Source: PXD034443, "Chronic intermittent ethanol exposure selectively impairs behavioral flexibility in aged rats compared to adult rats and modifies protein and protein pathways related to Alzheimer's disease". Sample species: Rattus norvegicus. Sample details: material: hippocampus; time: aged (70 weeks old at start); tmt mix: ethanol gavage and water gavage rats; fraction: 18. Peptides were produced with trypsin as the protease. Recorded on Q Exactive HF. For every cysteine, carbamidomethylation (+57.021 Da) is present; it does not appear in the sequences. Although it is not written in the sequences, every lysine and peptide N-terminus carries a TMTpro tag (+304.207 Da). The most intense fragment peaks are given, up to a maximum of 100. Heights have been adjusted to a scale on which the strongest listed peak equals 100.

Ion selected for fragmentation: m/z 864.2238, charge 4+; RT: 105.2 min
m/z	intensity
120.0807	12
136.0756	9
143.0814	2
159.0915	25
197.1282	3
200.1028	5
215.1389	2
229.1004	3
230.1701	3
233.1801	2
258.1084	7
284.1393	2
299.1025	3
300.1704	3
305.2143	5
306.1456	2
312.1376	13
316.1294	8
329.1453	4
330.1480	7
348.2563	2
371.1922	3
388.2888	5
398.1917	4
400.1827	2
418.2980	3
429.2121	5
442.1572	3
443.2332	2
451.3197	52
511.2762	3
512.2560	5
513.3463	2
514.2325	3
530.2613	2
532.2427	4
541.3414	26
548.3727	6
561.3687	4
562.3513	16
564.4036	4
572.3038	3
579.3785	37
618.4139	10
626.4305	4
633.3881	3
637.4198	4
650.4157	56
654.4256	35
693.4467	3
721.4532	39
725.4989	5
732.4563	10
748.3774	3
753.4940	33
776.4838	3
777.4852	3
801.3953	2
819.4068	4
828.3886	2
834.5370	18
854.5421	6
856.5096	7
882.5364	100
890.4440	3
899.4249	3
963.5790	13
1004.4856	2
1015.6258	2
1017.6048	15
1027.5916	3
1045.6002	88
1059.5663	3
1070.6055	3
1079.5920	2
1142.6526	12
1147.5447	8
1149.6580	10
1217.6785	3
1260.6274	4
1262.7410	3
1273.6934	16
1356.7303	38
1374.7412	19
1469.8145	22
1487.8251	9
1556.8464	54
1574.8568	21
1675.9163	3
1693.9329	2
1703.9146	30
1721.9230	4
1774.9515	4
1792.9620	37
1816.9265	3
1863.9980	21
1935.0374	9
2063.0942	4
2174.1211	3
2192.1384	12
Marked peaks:
mz,ion
120.0807,imm. F
136.0756,imm. Y
143.0814,internal AA
159.0915,imm. W
197.1282,internal TL-H2O
200.1028,internal AQ
215.1389,internal TL
229.1004,internal PM
258.1084,internal QE
300.1704,internal LW
305.2143,intact tag
306.1456,internal SFA
312.1376,internal PMT-H2O
316.1294,internal WE
329.1453,internal AQE
330.1480,internal PMT
371.1922,internal QEL
400.1827,internal AAQE
429.2121,internal ELW
443.2332,internal PMTL
451.3197,y1
513.3463,a2
530.2613,internal PMTLS
541.3414,b2
561.3687,y2-H2O
562.3513,y2-NH3
579.3785,y2
626.4305,a3
633.3881,y3-NH3
650.4157,y3
654.4256,b3
721.4532,y4
725.4989,a4
753.4940,b4
834.5370,y5
854.5421,a5
882.5364,b5
963.5790,y6
1017.6048,a6
1027.5916,b6-H2O
1045.6002,b6
1142.6526,b7
1149.6580,y7
1262.7410,y8
1273.6934,b8
1356.7303,b9-H2O
1374.7412,b9
1469.8145,b10-H2O
1487.8251,b10
1556.8464,b11-H2O
1574.8568,b11
1693.9329,a12
1703.9146,b12-H2O
1721.9230,b12
1774.9515,b13-H2O
1792.9620,b13
1863.9980,b14
1935.0374,b15
2063.0942,b16
2174.1211,b17-H2O
2192.1384,b17
What it could be:
1. HVLVEYPMTLSFAAAQELWELAAQK (prob. 0.99)
Modifications: only the fixed ones
Formula: C148[13C]14H251N33[15N]4O43S
Error: -0.1 ppm
Intensity explained: 87%
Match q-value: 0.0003
Taxon: Rattus norvegicus
Measured neutral mass: 3452.866 Da
Residues the ladder does not order: H1-V2